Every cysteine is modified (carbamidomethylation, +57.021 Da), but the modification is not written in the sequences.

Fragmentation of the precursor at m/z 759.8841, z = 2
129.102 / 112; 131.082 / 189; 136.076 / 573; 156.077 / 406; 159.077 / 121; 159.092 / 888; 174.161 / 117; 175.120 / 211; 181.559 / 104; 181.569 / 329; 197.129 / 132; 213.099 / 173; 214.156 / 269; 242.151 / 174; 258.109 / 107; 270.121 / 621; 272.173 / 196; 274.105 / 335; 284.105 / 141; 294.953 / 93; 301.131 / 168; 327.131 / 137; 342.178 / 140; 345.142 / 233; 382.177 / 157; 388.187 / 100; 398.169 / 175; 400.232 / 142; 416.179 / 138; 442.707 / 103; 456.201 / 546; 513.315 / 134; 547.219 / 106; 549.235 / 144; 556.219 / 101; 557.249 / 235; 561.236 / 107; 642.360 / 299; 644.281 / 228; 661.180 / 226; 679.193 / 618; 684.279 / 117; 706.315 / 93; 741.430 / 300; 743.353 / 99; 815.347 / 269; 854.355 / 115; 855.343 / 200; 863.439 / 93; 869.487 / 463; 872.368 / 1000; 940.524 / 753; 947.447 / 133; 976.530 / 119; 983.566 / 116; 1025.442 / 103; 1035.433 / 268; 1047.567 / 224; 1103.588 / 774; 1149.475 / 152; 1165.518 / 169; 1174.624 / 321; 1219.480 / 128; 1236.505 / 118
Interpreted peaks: 175.120 -> y1 +R, 272.173 -> y2 +P, 400.232 -> y3 +Q, 513.315 -> y4 +I, 642.360 -> y5 +E, 741.430 -> y6 +V, 869.487 -> y7 +Q, 940.524 -> y8 +A, 1103.588 -> y9 +Y, 1174.624 -> y10 +A, 159.077 -> b2 +SA, 274.105 -> b3 +D, 345.142 -> b4 +A, 416.179 -> b5 +A, 327.131 -> b4-H2O, 398.169 -> b5-H2O, 561.236 -> b6-H2O, 131.082 -> a2, 388.187 -> a5, 258.109 -> int ADA, 136.076 -> Y immonium
Match: SADAAYAQVEIQPR (0.99)
PTMs: none
Elemental formula: C65H103N19O23
Calculated mass: 1517.7474 Da
Share of listed intensity explained: 37%
Source protein: Fatty acid synthase subunit alpha (FAS2, P19097)
Location: 972-985

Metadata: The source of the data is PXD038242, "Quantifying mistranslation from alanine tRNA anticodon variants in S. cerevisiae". Organism(s): Saccharomyces cerevisiae. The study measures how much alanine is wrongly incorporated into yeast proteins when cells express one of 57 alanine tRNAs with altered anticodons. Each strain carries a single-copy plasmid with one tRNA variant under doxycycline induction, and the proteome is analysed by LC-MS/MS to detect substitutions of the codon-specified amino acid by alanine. Recorded for this sample: material: cells; medium: medium lacking leucine and uracil. Digestion of the proteins employed trypsin. Mass spectrometer: Orbitrap Eclipse. Fragmentation method: HCD.